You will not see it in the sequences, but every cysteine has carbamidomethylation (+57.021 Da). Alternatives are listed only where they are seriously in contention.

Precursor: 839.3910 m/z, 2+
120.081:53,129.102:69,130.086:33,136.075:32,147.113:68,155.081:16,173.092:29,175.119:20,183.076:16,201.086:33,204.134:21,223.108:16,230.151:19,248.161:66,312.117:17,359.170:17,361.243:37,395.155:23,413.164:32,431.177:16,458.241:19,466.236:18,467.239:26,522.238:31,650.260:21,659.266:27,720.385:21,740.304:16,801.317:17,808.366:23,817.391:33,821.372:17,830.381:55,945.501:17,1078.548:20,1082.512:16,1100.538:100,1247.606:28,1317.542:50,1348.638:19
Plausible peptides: {"EAETFPFNPFDLTK plus a sodium ion in place of a proton (+21.982 Da), site not determined": "90%"}
Species: Mus musculus
Peak labels: 1100.54 is y(9); 129.10 is y(1)-H2O; 147.11 is y(1); 248.16 is y(2); 830.38 is p-H2O++; 120.08 is immonium F; 1317.54 is b(11); 361.24 is y(3); 201.09 is b(2); 130.09 is y(1)-NH3; 413.16 is b(4)-H2O; 173.09 is a(2); 1247.61 is y(10); 230.15 is y(2)-H2O; 312.12 is b(3)-H2O; 359.17 is internal PFN; 183.08 is b(2)-H2O; 740.30 is internal PFNPFD(+21.98); 431.18 is b(4)

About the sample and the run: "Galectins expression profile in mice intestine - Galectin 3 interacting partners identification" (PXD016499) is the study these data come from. Material from Mus musculus was analysed. Sample details: strain: C57BL/6; material: jejunum enterocytes. enzyme=trypsin. These are HCD spectra.